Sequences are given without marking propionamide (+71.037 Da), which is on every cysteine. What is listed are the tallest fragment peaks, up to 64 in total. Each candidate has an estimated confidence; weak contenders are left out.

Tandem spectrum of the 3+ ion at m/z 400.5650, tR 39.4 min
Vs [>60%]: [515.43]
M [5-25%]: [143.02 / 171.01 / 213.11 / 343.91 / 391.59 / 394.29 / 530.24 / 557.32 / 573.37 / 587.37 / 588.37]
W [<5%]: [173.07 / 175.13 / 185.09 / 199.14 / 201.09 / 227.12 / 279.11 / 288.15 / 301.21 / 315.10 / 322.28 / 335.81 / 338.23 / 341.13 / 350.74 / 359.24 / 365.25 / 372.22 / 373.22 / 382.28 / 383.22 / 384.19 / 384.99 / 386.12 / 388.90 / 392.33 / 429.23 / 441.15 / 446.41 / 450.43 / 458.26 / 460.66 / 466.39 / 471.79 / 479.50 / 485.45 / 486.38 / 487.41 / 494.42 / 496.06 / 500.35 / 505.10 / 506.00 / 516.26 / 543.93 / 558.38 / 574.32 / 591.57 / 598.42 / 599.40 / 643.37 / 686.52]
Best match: GIPVYIGAQGPK [almost certain, 99%]
PTMs: none | Chemical formula: C56H90N14O15 | Calculated monoisotopic mass: 1198.6710 Da | Precursor error: +1.8 ppm | Share of listed intensity explained: 43% | Bonds covered: 5 of 11 | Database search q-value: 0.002 | Observed mass: 1198.673 Da
Fragment ions: y3 at 301.21 | y4 at 429.23 | y6 at 557.32 | y6^2+ at 279.11 | y10^2+ at 515.43 | b2 at 171.01 | b5 at 530.24 | b6 at 643.37 | y2-NH3 at 227.12 | a2 at 143.02 | y6 M+1 at 558.38

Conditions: Differential ultracentrifugation (10 000 S and 100 S), protein extraction, SDS-PAGE with 10 slices per lane, in-gel trypsin digestion, C18 ZipTip cleanup, Easy-nLC II nano-HPLC with LTQ Orbitrap Velos MS/MS. Sample conditions: run type: fraction series; organism: Methanosaeta and Candidatus Velamenicoccus archaeovorus (enrichment culture); material: cells; medium: methanogenic medium with limonene as carbon source; fraction: gel slice 10. Digestion of the proteins employed trypsin. MS2 spectra: CID, acquired on LTQ Orbitrap Velos. Fragment tolerance: 0.5 m/z.